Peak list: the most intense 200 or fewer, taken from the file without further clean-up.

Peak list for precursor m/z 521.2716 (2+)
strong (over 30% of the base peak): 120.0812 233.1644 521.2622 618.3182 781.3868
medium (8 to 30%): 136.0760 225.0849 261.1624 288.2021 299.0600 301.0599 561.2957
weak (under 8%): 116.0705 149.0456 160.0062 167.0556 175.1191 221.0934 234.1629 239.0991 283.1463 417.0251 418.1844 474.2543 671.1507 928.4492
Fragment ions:
  175.1191 y1+ +R
  288.2021 y2+ +L
  561.2957 y5+ +SGE
  618.3182 y6+ +G
  781.3868 y7+ +Y
  928.4492 y8+ +F
  261.1624 b2+ +LF
  233.1644 a2+
  221.0934 internal-YG
  120.0812 imm. F
  136.0760 imm. Y
Possible sequences: {"LFYGSGELR": "99%"}
Elemental formula: C48H72N12O14 | Mass error: -0.4 ppm | Matched intensity: 71% | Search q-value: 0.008 | Taxon: Pseudomonas aeruginosa | Precursor neutral mass: 1040.529 Da | Order not fixed by the main ion series: S5-E7

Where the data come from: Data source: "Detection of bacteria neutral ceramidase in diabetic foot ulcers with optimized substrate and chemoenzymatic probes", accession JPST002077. The material is from Pseudomonas aeruginosa PAO1. The study develops optimized substrates and chemoenzymatic probes to detect bacterial neutral ceramidase, relevant to diabetic foot ulcers. Chemical probe pull-down followed by LC-MS proteomics was used to identify the neutral ceramidase from Pseudomonas aeruginosa PAO1. Sample conditions: strain: PAO1. The peptides result from digestion with trypsin.